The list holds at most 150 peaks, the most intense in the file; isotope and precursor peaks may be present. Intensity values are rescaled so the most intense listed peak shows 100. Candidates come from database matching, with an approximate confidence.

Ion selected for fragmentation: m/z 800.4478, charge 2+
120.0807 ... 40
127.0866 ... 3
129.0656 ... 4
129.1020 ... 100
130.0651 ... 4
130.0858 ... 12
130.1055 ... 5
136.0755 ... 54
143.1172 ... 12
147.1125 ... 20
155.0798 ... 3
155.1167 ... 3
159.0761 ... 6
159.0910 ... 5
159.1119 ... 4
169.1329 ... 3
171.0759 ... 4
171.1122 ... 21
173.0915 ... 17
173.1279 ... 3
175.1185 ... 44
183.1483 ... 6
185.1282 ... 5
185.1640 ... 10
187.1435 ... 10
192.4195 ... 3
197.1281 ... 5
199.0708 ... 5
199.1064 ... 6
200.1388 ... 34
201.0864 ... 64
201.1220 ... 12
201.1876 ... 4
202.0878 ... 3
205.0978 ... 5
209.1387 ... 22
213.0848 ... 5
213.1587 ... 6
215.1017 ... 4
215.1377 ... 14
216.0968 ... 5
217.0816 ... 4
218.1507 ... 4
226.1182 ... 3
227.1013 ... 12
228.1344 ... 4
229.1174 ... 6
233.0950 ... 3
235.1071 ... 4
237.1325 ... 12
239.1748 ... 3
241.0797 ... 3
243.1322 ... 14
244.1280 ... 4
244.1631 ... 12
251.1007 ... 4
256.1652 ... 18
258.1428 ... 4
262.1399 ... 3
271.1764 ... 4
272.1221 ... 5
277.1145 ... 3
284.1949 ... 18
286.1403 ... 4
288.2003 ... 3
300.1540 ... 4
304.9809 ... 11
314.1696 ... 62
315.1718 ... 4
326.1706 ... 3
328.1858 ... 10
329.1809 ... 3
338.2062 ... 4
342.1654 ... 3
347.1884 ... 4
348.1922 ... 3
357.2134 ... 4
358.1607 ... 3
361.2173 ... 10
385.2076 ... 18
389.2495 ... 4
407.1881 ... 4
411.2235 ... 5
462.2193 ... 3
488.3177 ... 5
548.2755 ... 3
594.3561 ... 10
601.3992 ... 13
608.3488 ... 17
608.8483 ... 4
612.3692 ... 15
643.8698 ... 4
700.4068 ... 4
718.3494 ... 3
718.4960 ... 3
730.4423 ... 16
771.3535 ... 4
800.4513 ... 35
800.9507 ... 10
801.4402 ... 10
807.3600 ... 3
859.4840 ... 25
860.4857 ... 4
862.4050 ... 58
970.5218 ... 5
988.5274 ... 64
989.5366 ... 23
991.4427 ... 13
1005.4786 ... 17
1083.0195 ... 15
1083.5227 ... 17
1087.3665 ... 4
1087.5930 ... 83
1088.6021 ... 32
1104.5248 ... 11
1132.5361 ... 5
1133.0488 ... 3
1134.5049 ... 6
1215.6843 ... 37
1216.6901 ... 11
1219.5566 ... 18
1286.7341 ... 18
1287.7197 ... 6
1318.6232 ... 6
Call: AELAKVEEEIVTLR
How sure: secure
Other contenders: none in contention
Modified residues: none; Chemical formula: C70H122N18O24; Calculated monoisotopic mass: 1598.8879 Da; Matched intensity: 43%; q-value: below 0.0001; Protein: Tumor protein D54 (Tpd52l2, Q9CYZ2); Taxon: Mus musculus; Neutral mass: 1598.881 Da; Order not fixed by the main ion series: A1-E2
Peak assignments:
a2 173.0915
y1 175.1185
b2 201.0864
b2+i 202.0878
y2-NH3 271.1764
y2 288.2003
b3 314.1696
b3+i 315.1718
a4 357.2134
internal VEE 358.1607
b4 385.2076
y3 389.2495
y4 488.3177
b10-NH3^2 548.2755
b6-H2O 594.3561
y5 601.3992
y10^2 608.3488
y10^2+i 608.8483
b6 612.3692
y11^2 643.8698
y12^2 700.4068
y6 730.4423
precursor^2 800.4513
precursor^2+i 800.9507
y7 859.4840
y7+i 860.4857
y8-H2O 970.5218
y8 988.5274
y8+i 989.5366
y9 1087.5930
y9+i 1088.6021
y10 1215.6843
y10+i 1216.6901
y11 1286.7341

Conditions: The sample was taken from Mus musculus. Conditions of this sample: material: male germ cells; fraction: fraction 1. The proteins had been digested by trypsin. Instrument: Q Exactive HF, HCD.